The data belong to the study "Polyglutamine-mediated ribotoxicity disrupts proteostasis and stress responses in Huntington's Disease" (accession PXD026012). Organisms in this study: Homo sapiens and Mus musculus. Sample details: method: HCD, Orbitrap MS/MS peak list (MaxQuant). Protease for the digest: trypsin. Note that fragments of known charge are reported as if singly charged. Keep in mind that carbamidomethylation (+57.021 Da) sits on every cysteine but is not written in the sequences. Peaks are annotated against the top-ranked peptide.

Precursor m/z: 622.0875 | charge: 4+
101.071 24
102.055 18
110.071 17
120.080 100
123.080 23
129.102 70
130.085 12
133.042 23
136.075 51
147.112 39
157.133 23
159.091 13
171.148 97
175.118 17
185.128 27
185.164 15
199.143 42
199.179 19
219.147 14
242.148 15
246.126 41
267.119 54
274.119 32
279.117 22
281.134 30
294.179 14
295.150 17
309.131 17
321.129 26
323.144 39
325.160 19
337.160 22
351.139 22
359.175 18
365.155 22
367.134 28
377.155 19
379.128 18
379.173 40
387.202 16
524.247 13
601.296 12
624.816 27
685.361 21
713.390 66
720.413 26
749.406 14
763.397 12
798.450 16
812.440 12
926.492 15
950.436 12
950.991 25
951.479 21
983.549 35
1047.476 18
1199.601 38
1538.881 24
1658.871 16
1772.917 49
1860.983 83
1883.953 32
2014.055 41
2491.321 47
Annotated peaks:
147.112	y1 +K
926.492	y8
1658.871	y15
950.991	y17++ +QN
2014.055	y18 +I
199.143	b2 +VV
359.175	b3 +C
713.390	b6 +LIQ
1772.917	b16
129.102	y1-H2O
130.085	y1-NH3
749.406	y13-NH3++
1883.953	y17-NH3
171.148	a2
387.202	int. CLI
101.071	immonium Q
102.055	immonium E
110.071	immonium H
120.080	immonium F
133.042	immonium C(cam)
Best candidate: VVCLIQNGSFKEALNVINTHTK
Certainty: 0.90
Modifications: only the fixed ones; Monoisotopic mass: 2484.3159 Da; Bond coverage: 9 of 21; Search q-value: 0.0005; Neutral mass: 2484.321 Da; Residues whose order the peaks leave open: G8-L14, N15-V16, I17-T21